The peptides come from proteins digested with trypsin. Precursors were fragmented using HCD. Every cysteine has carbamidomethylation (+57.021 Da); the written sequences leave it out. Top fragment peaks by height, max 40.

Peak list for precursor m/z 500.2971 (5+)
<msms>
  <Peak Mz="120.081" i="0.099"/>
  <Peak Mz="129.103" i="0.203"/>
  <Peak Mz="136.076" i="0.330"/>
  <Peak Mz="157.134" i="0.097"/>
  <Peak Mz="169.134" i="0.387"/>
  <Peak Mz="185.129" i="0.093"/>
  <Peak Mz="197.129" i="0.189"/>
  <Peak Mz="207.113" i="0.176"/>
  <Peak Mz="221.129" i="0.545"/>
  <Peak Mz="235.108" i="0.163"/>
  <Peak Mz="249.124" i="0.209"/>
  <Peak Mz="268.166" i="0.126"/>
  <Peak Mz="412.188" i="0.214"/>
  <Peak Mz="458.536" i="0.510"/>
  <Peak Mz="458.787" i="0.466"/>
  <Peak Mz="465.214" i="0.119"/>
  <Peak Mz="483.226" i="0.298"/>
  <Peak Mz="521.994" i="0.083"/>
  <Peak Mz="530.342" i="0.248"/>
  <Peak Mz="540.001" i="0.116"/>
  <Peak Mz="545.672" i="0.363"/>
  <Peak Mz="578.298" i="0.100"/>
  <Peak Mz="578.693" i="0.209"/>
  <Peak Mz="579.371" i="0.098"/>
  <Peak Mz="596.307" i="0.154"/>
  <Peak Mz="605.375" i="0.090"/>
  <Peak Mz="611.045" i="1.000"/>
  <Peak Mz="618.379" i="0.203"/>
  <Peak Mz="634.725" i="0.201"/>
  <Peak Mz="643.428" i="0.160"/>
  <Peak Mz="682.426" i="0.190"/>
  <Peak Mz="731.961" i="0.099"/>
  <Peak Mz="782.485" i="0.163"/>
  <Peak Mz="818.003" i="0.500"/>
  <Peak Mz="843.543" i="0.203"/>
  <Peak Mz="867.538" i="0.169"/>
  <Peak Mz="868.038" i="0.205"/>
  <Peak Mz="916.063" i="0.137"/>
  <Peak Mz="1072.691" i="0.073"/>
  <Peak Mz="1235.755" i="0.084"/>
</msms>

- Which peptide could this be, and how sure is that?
  #1 TFYALAPVATVKYTKSLINKLR: high

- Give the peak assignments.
  120.081 immonium F
136.076 immonium Y
157.134 internal AL-CO
169.134 internal PV-CO
185.129 internal AL
197.129 internal PV
207.113 internal YA-CO
221.129 a2
235.108 internal YA
249.124 b2
268.166 internal APV
412.188 b3
465.214 b4-H2O
483.226 b4
521.994 y13^3
530.342 y4
545.672 y14^3
578.298 b5-H2O
578.693 y15^3
596.307 b5
611.045 y16^3
618.379 y10^2
634.725 y17^3
643.428 y5
682.426 y11^2
731.961 y12^2
782.485 y13^2
818.003 y14^2
843.543 y7
867.538 y15^2
868.038 y15^2 13C
916.063 y16^2
1072.691 y9
1235.755 y10

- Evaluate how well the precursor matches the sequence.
  The calculated m/z is 500.2966, so the error is +0.9 ppm.

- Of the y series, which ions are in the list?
  y4, y5, y7, y9, y10, y11, y12, y13, y14, y15, y16 and y17.

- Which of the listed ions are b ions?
  b2, b3, b4 and b5.

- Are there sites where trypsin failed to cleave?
  The sequence shows 3: after K12, K15 and K20.